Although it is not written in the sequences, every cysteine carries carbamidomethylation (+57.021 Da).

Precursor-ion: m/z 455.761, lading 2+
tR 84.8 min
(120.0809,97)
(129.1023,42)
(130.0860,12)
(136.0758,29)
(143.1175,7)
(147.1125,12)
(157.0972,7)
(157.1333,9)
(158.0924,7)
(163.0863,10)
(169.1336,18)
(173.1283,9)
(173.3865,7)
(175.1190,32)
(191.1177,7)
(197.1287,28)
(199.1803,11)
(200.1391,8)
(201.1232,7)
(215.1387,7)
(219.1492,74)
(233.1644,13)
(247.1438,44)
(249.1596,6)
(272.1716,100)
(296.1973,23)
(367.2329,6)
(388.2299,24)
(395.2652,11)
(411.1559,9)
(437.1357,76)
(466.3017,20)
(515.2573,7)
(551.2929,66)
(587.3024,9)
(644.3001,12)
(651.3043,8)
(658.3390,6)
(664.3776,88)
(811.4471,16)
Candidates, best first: {"VFLYGVGR": "tentative", "VFIYGVGR": "tentative"}
Leucine and isoleucine cannot be told apart here.
Fragment annotation for the leading candidate: immonium F (120.0809) | y6 (664.3776) | a2 (219.1492) | y5 (551.2929) | b2 (247.1438) | internal-GV-CO (129.1023) | y1 (175.1190) | immonium Y (136.0758) | y4 (388.2299) | y7 (811.4471) | internal-GV (157.0972) | y1-NH3 (158.0924)

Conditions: Sample details: organism: human gut microbiota; material: fecal microbes (stool). Proteolytic enzyme: trypsin. For these measurements the instrument was Orbitrap Fusion and fragmentation was done by HCD.